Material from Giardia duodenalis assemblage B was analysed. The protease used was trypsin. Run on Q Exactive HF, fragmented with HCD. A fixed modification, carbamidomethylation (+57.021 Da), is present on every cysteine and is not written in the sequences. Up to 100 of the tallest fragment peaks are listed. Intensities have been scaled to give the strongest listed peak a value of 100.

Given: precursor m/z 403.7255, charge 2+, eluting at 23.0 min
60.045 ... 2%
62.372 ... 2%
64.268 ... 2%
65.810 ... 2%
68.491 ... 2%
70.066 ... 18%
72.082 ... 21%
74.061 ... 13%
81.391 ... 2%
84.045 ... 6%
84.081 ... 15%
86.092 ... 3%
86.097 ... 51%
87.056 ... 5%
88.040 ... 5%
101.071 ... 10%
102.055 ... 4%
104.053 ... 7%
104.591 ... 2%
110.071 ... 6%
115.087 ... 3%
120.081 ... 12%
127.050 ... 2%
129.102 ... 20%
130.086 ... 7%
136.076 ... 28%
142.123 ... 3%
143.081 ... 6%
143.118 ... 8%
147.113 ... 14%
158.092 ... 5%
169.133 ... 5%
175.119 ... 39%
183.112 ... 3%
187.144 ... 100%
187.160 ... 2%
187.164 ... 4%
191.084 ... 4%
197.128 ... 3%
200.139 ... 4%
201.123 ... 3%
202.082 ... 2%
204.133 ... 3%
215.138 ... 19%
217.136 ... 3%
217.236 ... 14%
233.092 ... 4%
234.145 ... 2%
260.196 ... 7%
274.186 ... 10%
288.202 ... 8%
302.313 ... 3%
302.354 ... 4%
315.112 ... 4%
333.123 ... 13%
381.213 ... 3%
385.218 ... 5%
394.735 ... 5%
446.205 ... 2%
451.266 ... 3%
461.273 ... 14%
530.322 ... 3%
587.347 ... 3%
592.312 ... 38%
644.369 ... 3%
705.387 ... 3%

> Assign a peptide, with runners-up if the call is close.
TLMSNLK
Chance of being right: 99%
Close rivals: none close

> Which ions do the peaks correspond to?
147.113 [y1] | 260.196 [y2] | 461.273 [y4] | 592.312 [y5] | 705.387 [y6] | 215.138 [b2] | 129.102 [y1-H2O] | 130.086 [y1-NH3] | 197.128 [b2-H2O] | 74.061 [a1] | 187.144 [a2] | 202.082 [int SN] | 315.112 [int MSN-H2O] | 333.123 [int MSN] | 446.205 [int LMSN] | 60.045 [immonium S] | 84.081 [immonium K-NH3] | 86.097 [immonium L/I] | 87.056 [immonium N] | 104.053 [immonium M]

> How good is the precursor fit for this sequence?
By calculation the m/z is 403.7257, which means an error of -0.4 ppm.

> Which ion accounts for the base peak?
At m/z 187.144: a2, corresponding to the first 2 residues (TL), charge 1+, minus CO.

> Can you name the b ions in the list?
b2.